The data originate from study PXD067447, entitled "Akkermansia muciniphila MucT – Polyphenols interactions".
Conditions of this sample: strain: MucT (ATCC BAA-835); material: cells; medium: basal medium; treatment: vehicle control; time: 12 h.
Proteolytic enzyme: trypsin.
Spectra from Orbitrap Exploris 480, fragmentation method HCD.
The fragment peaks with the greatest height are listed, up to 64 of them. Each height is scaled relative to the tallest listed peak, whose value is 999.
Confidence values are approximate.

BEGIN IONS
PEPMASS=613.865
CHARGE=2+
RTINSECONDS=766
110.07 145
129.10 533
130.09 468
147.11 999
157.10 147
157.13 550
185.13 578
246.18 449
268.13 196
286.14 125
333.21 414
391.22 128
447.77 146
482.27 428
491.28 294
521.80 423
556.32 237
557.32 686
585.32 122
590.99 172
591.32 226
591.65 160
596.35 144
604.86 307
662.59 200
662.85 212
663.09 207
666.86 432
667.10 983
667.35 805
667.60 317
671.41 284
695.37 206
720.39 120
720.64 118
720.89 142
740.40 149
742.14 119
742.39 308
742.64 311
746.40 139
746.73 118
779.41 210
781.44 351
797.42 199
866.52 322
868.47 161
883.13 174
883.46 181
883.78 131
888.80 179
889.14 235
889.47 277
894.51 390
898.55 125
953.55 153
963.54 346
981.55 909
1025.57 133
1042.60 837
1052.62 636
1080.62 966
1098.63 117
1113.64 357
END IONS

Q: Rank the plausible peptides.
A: LAGSARPQISVK
Reliability: firm, 99%
Could also be: -

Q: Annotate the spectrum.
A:
y1 +K	147.11
y2 +V	246.18
y3 +S	333.21
y6 +PQI	671.41
y8 +AR	898.55
y10 +GS	1042.60
y10^2	521.80
y11 +A	1113.64
y11^2	557.32
b2 +LA	185.13
b6	556.32
b8 +PQ	781.44
b8^2	391.22
b9 +I	894.51
b10 +S	981.55
b10^2	491.28
b11 +V	1080.62
y1-H2O	129.10
y1-NH3	130.09
y10-NH3	1025.57
b10-H2O	963.54
b10-H2O^2	482.27
a2	157.13
a9	866.52
a10	953.55
a11	1052.62
precursor-H2O^2	604.86